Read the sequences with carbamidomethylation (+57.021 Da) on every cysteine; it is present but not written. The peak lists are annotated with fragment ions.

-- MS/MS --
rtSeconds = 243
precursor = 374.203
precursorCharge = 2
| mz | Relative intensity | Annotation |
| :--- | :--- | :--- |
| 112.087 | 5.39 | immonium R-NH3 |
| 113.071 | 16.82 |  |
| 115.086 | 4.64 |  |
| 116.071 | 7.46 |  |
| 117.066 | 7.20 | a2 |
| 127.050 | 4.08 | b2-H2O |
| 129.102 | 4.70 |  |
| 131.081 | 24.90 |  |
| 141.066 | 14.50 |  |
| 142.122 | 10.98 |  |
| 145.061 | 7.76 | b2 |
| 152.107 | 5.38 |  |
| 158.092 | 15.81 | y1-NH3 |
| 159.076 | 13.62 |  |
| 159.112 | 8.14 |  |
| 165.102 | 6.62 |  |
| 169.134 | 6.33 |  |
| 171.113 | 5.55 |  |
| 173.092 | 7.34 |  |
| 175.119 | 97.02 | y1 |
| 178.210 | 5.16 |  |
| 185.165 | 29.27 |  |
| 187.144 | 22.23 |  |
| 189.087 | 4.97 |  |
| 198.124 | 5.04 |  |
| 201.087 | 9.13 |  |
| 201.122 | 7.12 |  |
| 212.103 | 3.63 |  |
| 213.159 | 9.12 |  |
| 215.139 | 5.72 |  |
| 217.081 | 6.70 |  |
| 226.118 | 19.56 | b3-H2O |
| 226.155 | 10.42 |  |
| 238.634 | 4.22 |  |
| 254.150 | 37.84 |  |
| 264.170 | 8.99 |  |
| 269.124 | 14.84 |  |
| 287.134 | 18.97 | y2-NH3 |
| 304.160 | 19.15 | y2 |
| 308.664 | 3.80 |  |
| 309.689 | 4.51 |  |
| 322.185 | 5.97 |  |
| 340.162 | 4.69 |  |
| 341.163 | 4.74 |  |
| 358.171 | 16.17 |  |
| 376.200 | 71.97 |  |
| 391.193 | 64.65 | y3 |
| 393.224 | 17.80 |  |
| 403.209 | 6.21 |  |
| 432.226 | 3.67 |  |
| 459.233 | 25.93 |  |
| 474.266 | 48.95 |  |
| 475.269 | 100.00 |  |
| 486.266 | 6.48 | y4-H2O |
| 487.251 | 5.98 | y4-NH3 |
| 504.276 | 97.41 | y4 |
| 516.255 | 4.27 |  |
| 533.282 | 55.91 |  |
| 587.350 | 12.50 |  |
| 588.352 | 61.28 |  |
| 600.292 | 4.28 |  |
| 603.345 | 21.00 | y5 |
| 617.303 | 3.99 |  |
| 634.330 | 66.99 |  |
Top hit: GSVLSER (very high, 98%)
Modifications: none
Monoisotopic mass: 746.3923 Da
Share of listed intensity explained: 32%
Backbone bonds with an ion: 5 of 6
Measured neutral mass: 746.391 Da
Order taken from the database: G1-S2

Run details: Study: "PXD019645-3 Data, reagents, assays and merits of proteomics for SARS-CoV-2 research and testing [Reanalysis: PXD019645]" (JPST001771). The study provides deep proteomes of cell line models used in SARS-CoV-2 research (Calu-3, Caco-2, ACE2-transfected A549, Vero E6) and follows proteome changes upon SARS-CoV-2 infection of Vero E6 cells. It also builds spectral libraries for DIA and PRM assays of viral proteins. Experimental condition: material: cells. Digestion: trypsin. Spectra from Orbitrap Fusion Lumos.